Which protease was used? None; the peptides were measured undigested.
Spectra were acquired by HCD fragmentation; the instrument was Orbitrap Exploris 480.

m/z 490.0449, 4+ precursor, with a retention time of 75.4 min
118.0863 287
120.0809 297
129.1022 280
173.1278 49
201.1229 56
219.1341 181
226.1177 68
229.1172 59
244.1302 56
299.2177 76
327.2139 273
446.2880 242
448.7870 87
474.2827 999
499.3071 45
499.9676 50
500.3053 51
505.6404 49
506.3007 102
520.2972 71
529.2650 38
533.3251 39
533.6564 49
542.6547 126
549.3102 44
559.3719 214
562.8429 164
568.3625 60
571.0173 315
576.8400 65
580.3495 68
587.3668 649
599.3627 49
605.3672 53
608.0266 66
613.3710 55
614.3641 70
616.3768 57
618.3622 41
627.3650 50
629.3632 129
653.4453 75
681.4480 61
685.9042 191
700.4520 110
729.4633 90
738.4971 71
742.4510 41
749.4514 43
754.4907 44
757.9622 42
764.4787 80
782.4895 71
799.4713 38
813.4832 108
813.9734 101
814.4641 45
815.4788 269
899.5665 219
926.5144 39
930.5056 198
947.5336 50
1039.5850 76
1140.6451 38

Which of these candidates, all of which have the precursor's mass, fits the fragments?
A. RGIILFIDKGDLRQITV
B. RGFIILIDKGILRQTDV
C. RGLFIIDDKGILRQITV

Selected: C, RGLFIIDDKGILRQITV. Number of matched b and y ions: 12 for A, 7 for B and 19 for C.

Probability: 0.99
Identified fragments:
  118.0863 y1
  120.0809 imm F
  201.1229 y2-H2O
  219.1341 y2
  229.1172 internal ID
  244.1302 internal DK
  299.2177 a3
  327.2139 b3
  446.2880 a4
  474.2827 b4
  499.9676 b13³⁺
  500.3053 b13³⁺ 13C
  542.6547 b14³⁺
  549.3102 b10-H2O²⁺
  559.3719 a5
  562.8429 y10-H2O²⁺
  580.3495 b15³⁺
  587.3668 b5
  616.3768 y5
  629.3632 y11²⁺
  685.9042 y12²⁺
  700.4520 b6
  729.4633 y6
  742.4510 y13²⁺
  749.4514 b13²⁺
  813.4832 b14²⁺
  815.4788 b7
  899.5665 y8
  930.5056 b8